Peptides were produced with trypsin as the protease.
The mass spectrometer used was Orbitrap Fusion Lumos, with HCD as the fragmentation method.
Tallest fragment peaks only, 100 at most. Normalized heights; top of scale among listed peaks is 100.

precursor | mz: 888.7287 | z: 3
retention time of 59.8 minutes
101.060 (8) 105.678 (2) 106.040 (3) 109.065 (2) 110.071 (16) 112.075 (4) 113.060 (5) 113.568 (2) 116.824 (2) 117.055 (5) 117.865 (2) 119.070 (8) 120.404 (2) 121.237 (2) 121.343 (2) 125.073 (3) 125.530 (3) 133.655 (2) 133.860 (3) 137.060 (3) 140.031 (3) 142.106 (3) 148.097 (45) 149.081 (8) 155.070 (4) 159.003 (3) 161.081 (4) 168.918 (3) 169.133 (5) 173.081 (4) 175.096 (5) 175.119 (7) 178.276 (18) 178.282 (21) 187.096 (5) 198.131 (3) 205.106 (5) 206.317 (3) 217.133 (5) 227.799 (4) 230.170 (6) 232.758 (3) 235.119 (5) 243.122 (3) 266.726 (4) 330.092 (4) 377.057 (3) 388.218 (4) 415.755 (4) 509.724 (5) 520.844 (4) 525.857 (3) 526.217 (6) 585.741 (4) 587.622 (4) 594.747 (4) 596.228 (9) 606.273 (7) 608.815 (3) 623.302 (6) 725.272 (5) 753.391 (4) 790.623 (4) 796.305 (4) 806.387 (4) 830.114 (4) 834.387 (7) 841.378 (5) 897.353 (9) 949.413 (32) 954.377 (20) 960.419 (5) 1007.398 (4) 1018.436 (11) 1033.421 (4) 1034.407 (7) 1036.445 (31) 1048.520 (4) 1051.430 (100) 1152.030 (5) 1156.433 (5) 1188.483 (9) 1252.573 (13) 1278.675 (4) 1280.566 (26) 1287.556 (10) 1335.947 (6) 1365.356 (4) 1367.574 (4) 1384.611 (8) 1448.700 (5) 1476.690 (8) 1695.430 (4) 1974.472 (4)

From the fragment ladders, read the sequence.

Precursor m/z = 888.7287, charge = 3+, neutral mass = 2663.164 Da.

y ladder (C-terminus first), start = water + proton (19.018):
y1 175.119: +156.101 = R
y? 596.228: +421.109 = a gap that this step does not resolve
y? 725.272: +129.044 = E
y? 796.305: +71.033 = A
y? 897.353: +101.048 = T
y? 954.377: +57.024 = G
y? 1051.430: +97.053 = P
y? 1188.483: +137.053 = H
y? 1287.556: +99.073 = V
y? 1384.611: +97.055 = P
MH+ - last y ion: 1279.56 = a gap that this step does not resolve

The b-ion series, read from the N-terminus, with a start of 1.007 (one proton):
b? 606.273: +605.266 = a gap that this step does not resolve
b? 834.387: +228.114 = a gap that could be D + L/I, or E + V
b? 949.413: +115.026 = D
b? 1036.445: +87.032 = S
b? 1280.566: +244.121 = a gap that could be F + P, or L/I + M
b? 1476.690: +196.124 = a gap that could be P + V

Partial sequence: <gap 605.266><gap 228.114>DS<gap 244.121>PVHPGTAE<gap 421.109>R.

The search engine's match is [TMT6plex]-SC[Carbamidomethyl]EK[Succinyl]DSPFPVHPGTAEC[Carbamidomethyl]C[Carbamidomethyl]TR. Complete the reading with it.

605.266 Da is [TMT6plex]-SC[Carbamidomethyl]E, whose residues add up to 605.268.
228.114 Da is K[Succinyl], whose residues add up to 228.111.
244.121 Da is PF, whose residues add up to 244.121.
421.109 Da is C[Carbamidomethyl]C[Carbamidomethyl]T, whose residues add up to 421.109.
The peptide's calculated mass is 2663.162 Da.

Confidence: fairly high
Fragment assignments: 110.071 (Imm-H), 175.119 (y1), 230.170 (cleaved tag), 235.119 (internal-HP), 509.724 (b6-H2O++), 526.217 (y9++), 585.741 (y10-H2O++), 594.747 (y10++), 596.228 (y4), 606.273 (b3), 725.272 (y5), 796.305 (y6), 806.387 (a4), 834.387 (b4), 897.353 (y7), 949.413 (b5), 954.377 (y8), 1018.436 (b6-H2O), 1033.421 (y9-H2O), 1034.407 (y9-NH3), 1036.445 (b6), 1051.430 (y9), 1188.483 (y10), 1252.573 (a8), 1280.566 (b8), 1287.556 (y11), 1367.574 (y12-NH3), 1384.611 (y12), 1448.700 (a10), 1476.690 (b10)